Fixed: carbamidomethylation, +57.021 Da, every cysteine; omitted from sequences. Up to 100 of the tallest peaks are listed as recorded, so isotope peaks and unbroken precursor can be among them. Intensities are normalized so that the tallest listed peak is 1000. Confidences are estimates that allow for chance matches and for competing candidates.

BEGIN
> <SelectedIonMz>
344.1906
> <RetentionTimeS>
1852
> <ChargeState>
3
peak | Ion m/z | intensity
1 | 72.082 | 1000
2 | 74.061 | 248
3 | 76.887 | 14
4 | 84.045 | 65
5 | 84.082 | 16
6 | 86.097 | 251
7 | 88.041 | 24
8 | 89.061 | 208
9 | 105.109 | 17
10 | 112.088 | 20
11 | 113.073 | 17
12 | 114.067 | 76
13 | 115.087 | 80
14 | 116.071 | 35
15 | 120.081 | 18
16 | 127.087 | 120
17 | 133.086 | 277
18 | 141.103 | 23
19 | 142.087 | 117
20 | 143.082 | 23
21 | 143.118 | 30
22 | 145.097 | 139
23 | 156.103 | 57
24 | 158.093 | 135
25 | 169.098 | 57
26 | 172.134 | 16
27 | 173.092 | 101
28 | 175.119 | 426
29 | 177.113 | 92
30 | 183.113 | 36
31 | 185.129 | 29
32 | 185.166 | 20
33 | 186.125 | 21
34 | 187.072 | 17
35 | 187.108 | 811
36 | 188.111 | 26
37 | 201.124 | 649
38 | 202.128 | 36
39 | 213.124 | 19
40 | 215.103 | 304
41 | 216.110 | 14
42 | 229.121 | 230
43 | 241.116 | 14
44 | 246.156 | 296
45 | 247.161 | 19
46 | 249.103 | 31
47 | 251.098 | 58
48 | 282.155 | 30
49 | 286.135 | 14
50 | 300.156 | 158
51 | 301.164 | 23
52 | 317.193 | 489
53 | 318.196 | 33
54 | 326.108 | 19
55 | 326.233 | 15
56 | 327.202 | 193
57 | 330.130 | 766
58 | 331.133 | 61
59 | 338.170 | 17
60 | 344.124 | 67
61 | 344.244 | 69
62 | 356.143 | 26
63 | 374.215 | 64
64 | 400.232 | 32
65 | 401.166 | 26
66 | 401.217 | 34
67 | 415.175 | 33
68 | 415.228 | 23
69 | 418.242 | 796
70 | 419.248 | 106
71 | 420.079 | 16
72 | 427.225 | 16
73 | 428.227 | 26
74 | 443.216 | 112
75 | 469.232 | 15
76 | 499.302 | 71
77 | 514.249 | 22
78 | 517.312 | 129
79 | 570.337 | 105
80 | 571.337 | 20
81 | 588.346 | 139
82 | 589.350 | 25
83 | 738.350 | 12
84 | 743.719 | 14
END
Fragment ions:
ion	m/z
y1	175.119
y2	246.156
y3	317.193
y4	418.242
y5	517.312
y6	588.346
b2	215.103
b3	330.130
b4	443.216
b5	514.249
y1-NH3	158.093
y4-H2O	400.232
y4-NH3	401.217
y5-H2O	499.302
y6-H2O	570.337
a1	88.041
a2	187.108
internal AA-CO	115.087
internal AA	143.082
internal TA-CO	145.097
internal TA	173.092
internal VT-H2O	183.113
internal LA	185.129
internal VT	201.124
internal DL	229.121
internal DLA	300.156
imm. V	72.082
imm. T	74.061
imm. L/I	86.097
imm. R-NH3	112.088
a2+i	188.111
internal VT+i	202.128
y2+i	247.161
y3+i	318.196
b3+i	331.133
y4+i	419.248
y6-H2O+i	571.337
y6+i	589.350
Putative IDs:
  DVDLAVTAAR - 0.99
Molecular formula: C43H75N13O16; Matched intensity: 79%; Source protein: Aldehyde dehydrogenase (SMACR_08869, A0A8S8ZEQ2); Residues: 59-68; Species: Sordaria macrospora; Observed mass: 1029.550 Da

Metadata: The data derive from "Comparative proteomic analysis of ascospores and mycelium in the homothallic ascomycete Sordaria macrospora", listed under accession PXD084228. Taxon: Sordaria macrospora. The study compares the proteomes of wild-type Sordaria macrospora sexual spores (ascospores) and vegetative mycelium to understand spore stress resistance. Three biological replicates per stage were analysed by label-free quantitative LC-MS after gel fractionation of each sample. Experimental condition: genotype: wild type; medium: SWG medium. The proteins underwent trypsin digestion. MS2 spectra: HCD, acquired on Q Exactive HF.